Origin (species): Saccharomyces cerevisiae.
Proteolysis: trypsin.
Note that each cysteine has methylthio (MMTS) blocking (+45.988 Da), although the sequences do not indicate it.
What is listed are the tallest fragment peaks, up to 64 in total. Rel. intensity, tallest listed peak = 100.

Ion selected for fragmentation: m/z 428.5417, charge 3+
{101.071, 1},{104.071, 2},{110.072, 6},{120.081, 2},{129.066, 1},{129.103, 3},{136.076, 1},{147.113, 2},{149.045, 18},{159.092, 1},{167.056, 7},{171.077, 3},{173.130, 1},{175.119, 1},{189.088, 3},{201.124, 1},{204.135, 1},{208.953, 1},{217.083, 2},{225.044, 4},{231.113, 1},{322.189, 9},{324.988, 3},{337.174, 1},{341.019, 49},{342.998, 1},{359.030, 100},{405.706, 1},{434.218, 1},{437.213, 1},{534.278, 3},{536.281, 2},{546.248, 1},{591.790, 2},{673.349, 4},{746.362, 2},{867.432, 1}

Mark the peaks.
m/z 322.19: y2
m/z 110.07: H immonium
m/z 673.35: y5
m/z 534.28: y9^2+
m/z 189.09: a2
m/z 120.08: F immonium
m/z 217.08: b2
m/z 536.28: y4
m/z 591.79: y10^2+
m/z 437.21: y3
m/z 546.25: b10-H2O^2+
m/z 867.43: y7
m/z 175.12: y1
m/z 405.71: y6^2+
m/z 337.17: y5^2+
m/z 434.22: y7^2+

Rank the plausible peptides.
TDSLGHHVDFR
Estimated confidence: 0.99
Other possibilities: none

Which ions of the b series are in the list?
b2.

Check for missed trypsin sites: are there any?
No, none.

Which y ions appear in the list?
y1, y2, y3, y4, y5, y6, y7, y9 and y10.